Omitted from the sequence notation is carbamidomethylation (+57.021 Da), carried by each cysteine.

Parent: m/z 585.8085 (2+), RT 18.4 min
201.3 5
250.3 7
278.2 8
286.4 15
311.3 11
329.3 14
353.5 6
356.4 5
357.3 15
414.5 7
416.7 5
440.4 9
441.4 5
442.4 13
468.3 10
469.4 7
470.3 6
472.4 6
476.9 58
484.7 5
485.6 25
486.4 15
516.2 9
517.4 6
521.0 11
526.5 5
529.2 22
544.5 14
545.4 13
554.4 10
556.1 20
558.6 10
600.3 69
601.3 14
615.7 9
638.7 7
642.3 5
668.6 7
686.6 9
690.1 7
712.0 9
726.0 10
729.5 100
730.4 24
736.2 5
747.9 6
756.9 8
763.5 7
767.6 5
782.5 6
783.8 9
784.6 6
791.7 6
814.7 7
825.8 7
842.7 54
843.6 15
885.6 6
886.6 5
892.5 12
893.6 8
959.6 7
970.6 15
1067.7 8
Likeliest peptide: LSQLEDQATR(+10)
Match confidence: very high
PTMs: a heavy SILAC label on R10
Calculated mass: 1169.5916 Da
Error: +9.3 ppm
Source protein: Nuclear mitotic apparatus protein 1 (Numa1, E9Q7G0)
Location: 385-394
Observed mass: 1169.602 Da
Identified fragments: y2 (286.4), y3 (357.3), y5 (600.3), y6 (729.5), y7 (842.7), y8 (970.6), b2 (201.3), b3 (329.3), b4 (442.4), b6 (686.6), b7 (814.7), b8 (885.6), y8-H2O++ (476.9), b3-H2O (311.3), b5-NH3 (554.4), b6-H2O (668.6), a4 (414.5), y5 M+1 (601.3), y6 M+1 (730.4), y7 M+1 (843.6)

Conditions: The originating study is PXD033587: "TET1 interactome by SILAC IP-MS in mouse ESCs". Origin (species): Mus musculus. Conditions of this sample: material: embryonic stem cells; silac mix: empty vector IP (light) vs Tet1 FLAG IP (heavy). Proteolysis: trypsin. These are CID spectra acquired on LTQ Orbitrap Velos. Expect fragment mass errors of up to 0.5 m/z.